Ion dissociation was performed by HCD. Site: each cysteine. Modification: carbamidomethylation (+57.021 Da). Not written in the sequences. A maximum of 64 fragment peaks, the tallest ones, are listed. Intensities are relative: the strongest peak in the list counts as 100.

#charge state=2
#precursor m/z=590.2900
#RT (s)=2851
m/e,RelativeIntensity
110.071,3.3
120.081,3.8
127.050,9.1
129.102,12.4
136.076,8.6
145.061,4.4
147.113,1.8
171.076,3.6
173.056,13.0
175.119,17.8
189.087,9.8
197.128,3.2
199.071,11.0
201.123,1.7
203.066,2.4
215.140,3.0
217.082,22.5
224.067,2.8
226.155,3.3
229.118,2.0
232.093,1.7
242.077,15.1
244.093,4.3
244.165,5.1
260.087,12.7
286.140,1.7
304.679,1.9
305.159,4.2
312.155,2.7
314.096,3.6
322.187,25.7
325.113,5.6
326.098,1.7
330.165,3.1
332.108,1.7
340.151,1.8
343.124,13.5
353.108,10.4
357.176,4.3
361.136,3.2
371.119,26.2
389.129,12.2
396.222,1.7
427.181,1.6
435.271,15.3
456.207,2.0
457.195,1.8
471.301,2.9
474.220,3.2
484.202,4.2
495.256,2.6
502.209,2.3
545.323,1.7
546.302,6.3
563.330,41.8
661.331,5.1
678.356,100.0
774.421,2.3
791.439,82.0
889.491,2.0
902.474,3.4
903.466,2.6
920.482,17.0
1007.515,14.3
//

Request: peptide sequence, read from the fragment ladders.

Neutral mass 1178.565 Da (precursor m/z 590.2900, 2+).

Starting from water plus a proton (19.018), the y series reads from the C-terminus:
y1 175.119: +156.101 = R
y2 322.187: +147.068 = F
y3 435.271: +113.084 = L/I
y4 563.330: +128.059 = Q
y5 678.356: +115.026 = D
y6 791.439: +113.083 = L/I
y7 920.482: +129.043 = E
y8 1007.515: +87.033 = S
Remaining mass between the last y ion and MH+: 172.06 = a mass that would fit D + G

Reading from the N-terminal end, the b series starts at a proton (1.007):
b2 173.056: +172.049 = a mass that would fit D + G
b3 260.087: +87.031 = S
b4 389.129: +129.042 = E
b5 502.209: +113.080 = L/I

So far the sequence reads (172.049 Da)SELDQLFR, with masses in place of the unread parts. I and L are not distinguished.

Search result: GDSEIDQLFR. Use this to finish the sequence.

172.049 = GD (calculated 172.048)
Its calculated mass is 1178.557 Da, and the precursor gives 1178.565.

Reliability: 90%
Fragment matches:
120.081  immonium F
145.061  a2
173.056  b2
175.119  y1
189.087  int(SE-CO)
199.071  int(SE-H2O)
201.123  int(ID-CO)
203.066  int(DS)
217.082  int(SE)
229.118  int(ID)
232.093  a3
242.077  b3-H2O
244.093  int(DQ)
260.087  b3
305.159  y2-NH3
312.155  int(SEI-H2O)
314.096  int(DSE-H2O)
322.187  y2
330.165  int(SEI)
332.108  int(DSE)
357.176  int(IDQ)
361.136  a4
371.119  b4-H2O
389.129  b4
396.222  y6++
435.271  y3
474.220  a5
484.202  b5-H2O
495.256  y8-H2O++
502.209  b5
545.323  y4-H2O
546.302  y4-NH3
563.330  y4
661.331  y5-NH3
678.356  y5
774.421  y6-NH3
791.439  y6
902.474  y7-H2O
920.482  y7
1007.515  y8